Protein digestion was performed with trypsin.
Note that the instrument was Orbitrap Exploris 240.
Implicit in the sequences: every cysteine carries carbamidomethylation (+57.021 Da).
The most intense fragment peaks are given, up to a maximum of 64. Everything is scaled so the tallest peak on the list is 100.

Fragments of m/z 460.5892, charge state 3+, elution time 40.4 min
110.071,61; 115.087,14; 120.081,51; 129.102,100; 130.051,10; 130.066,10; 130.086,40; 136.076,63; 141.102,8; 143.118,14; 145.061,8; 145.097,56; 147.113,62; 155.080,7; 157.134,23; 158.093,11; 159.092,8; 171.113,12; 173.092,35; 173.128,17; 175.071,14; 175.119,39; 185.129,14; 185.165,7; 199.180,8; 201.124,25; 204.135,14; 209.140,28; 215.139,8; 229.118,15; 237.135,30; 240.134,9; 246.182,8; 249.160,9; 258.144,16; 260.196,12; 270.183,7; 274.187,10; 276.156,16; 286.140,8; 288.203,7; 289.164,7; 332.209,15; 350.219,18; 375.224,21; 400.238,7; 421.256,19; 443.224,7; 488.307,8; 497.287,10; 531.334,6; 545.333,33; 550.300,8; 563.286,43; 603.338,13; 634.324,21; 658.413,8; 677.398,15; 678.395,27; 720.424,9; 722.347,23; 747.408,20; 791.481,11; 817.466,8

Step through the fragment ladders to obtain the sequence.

The precursor ion at m/z 460.5892 carries charge 3+, so its neutral mass is 1378.746 Da.

y series read C-terminus first; origin at water plus a proton (19.018):
y1 147.113: +128.095 = K
y2 276.156: +129.043 = E
y3 375.224: +99.068 = V
y4 488.307: +113.083 = L/I
y5 545.333: +57.026 = G
y6 658.413: +113.080 = L/I
From the last y ion up to MH+: 721.34 = residues left unassigned

With a proton (1.007) as the starting point, the b ladder from the N-terminus reads:
b2 237.135: +236.128 = perhaps H + V (order unknown)
b3 350.219: +113.084 = L/I
b4 421.256: +71.037 = A
b5 550.300: +129.044 = E
b7 722.347: +172.047 = perhaps D + G (order unknown)

Putting the steps together: <gap 236.128>LAE<gap 172.047>LGLVEK. This is not a full sequence. Each L may be isoleucine.

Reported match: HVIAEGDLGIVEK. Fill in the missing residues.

The gap of 236.128 is HV, calculated 236.127.
The gap of 172.047 is GD, calculated 172.048.
Peptide mass: 1378.746 Da (calculated).

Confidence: secure
Identified fragments: 110.071: imm H; 129.102: y1-H2O; 130.066: y2-NH3++; 130.086: y1-NH3; 147.113: y1; 209.140: a2; 237.135: b2; 258.144: y2-H2O; 270.183: int GIV; 276.156: y2; 286.140: int GDL; 332.209: b3-H2O; 350.219: b3; 375.224: y3; 421.256: b4; 488.307: y4; 545.333: y5; 550.300: b5; 658.413: y6; 722.347: b7